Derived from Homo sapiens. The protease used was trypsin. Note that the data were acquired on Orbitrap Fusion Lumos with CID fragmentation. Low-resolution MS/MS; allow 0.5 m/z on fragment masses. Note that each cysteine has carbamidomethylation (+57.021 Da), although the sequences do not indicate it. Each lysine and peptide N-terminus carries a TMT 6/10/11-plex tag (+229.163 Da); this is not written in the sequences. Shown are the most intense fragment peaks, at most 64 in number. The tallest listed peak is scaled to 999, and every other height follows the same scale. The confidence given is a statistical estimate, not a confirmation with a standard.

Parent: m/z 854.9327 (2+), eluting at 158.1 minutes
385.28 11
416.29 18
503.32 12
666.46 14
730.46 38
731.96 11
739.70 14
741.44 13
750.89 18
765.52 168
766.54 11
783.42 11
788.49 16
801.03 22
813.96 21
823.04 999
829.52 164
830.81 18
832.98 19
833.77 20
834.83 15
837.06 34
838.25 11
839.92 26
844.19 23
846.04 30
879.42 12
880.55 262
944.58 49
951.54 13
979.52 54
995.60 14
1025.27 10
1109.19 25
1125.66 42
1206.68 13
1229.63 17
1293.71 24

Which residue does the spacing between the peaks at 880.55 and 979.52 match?
Difference 98.97, in line with valine (V) (residue mass 99.07).

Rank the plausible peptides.
WSFDDVPM[Oxidation]TPLR
P(correct): 99%

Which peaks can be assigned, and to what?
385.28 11 y3
416.29 18 ?
503.32 12 ?
666.46 14 ?
730.46 38 y6
731.96 11 ?
739.70 14 ?
741.44 13 ?
750.89 18 ?
765.52 168 b4
766.54 11 b4 13C
783.42 11 ?
788.49 16 ?
801.03 22 ?
813.96 21 ?
823.04 999 ?
829.52 164 y7
830.81 18 ?
832.98 19 ?
833.77 20 ?
834.83 15 ?
837.06 34 ?
838.25 11 ?
839.92 26 ?
844.19 23 ?
846.04 30 p-H2O++
879.42 12 ?
880.55 262 b5
944.58 49 y8
951.54 13 ?
979.52 54 b6
995.60 14 ?
1025.27 10 ?
1109.19 25 ?
1125.66 42 ?
1206.68 13 ?
1229.63 17 ?
1293.71 24 y11

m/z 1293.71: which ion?
The ion y11 accounts for m/z 1293.71: the last 11 residues (SFDDVPMTPLR), charge 1+.